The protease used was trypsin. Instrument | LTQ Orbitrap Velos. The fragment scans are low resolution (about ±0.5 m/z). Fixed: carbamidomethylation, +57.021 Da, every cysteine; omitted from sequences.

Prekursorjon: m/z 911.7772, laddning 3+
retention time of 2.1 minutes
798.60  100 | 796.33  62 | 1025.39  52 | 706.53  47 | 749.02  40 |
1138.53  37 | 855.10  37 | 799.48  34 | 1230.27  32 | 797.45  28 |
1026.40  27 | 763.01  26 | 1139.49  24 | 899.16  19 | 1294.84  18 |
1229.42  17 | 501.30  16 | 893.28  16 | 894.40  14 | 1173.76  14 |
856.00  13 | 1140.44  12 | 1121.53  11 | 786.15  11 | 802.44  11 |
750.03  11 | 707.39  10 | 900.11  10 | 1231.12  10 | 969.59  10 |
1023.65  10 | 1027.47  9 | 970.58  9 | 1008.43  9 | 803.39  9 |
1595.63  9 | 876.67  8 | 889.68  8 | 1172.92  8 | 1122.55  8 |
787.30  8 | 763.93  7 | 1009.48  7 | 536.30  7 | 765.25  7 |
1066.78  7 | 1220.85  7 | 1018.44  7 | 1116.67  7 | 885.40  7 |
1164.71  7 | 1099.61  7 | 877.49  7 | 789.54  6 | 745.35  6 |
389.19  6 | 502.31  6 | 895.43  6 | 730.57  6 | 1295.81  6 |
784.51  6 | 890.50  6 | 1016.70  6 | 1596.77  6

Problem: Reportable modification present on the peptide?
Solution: Yes, this peptide carries oxidation on M8.

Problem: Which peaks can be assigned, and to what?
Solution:
m/z 389.19: y3+
m/z 536.30: y4+
m/z 796.33: y6+
m/z 1025.39: y8+
m/z 1138.53: y9+
m/z 730.57: y12++
m/z 706.53: b12++
m/z 763.01: b13++
m/z 1595.63: b14+
m/z 798.60: b14++
m/z 855.10: b15++
m/z 969.59: b17++
m/z 1099.61: b19++
m/z 1172.92: b20++
m/z 1229.42: b21++
m/z 893.28: y7-H2O+
m/z 1008.43: y8-NH3+
m/z 1121.53: y9-NH3+
m/z 885.40: b8-H2O+
m/z 789.54: b14-H2O++
m/z 797.45: y6+ M+1
m/z 1009.48: y8-NH3+ M+1
m/z 1026.40: y8+ M+1
m/z 1122.55: y9-NH3+ M+1
m/z 1139.49: y9+ M+1
m/z 1596.77: b14+ M+1

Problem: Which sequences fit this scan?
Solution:
* DDLLEVAM(+15.99)ELEHIALNDPYFIEK (prob. 99%)